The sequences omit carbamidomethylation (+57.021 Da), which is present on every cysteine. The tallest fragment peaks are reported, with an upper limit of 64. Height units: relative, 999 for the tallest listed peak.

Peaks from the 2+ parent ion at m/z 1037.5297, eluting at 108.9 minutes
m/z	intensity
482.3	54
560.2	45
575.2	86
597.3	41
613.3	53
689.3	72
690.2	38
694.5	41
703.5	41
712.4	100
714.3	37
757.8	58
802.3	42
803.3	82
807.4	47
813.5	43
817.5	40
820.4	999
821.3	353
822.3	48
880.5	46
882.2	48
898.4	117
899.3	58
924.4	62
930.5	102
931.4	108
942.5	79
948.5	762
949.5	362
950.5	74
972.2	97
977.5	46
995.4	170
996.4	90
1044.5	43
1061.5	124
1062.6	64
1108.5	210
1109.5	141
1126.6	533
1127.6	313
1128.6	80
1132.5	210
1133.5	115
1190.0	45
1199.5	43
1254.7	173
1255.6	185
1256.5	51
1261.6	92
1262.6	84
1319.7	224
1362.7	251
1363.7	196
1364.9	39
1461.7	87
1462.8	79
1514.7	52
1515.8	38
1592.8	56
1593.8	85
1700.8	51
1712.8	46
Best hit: DLGPVMVTEALKPYGQENL
How sure: 99%
Modified residues: none; Chemical formula: C92H148N22O30S; Precursor mass error: -0.2 ppm; Explained intensity: 79%; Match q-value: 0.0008; From protein: Glucose-6-phosphate isomerase (pgi1, P78917); Precursor neutral mass: 2073.045 Da; Peptide ends: one end was not made by the enzyme; Stretches of unproven order: D1-V5, P13-Y14, G15-N18
Fragment ions:
m/z 560.2: y5
m/z 820.4: y7
m/z 948.5: y8
m/z 1061.5: y9
m/z 1132.5: y10
m/z 1261.6: y11
m/z 1362.7: y12
m/z 1461.7: y13
m/z 1592.8: y14
m/z 482.3: b5
m/z 613.3: b6
m/z 712.4: b7
m/z 813.5: b8
m/z 942.5: b9
m/z 1126.6: b11
m/z 1254.7: b12
m/z 1514.7: b14
m/z 972.2: b18²⁺
m/z 802.3: y7-H2O
m/z 803.3: y7-NH3
m/z 930.5: y8-H2O
m/z 931.4: y8-NH3
m/z 1044.5: y9-NH3
m/z 694.5: b7-H2O
m/z 924.4: b9-H2O
m/z 995.4: b10-H2O
m/z 1108.5: b11-H2O
m/z 821.3: y7 iso1
m/z 949.5: y8 iso1
m/z 996.4: b10-H2O iso1
m/z 1062.6: y9 iso1
m/z 1109.5: b11-H2O iso1
m/z 1127.6: b11 iso1
m/z 1133.5: y10 iso1
m/z 1262.6: y11 iso1
m/z 1363.7: y12 iso1
m/z 1462.8: y13 iso1
m/z 1515.8: b14 iso1

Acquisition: Organism of origin: Schizosaccharomyces pombe OY26. Sample details: strain: oy26; material: whole cell lysate; extract: in-gel digest with AspN. For digestion, Asp-N was used. Tandem mass spectra were obtained on LTQ Orbitrap Elite by means of CID fragmentation. Fragment tolerance: 0.5 m/z.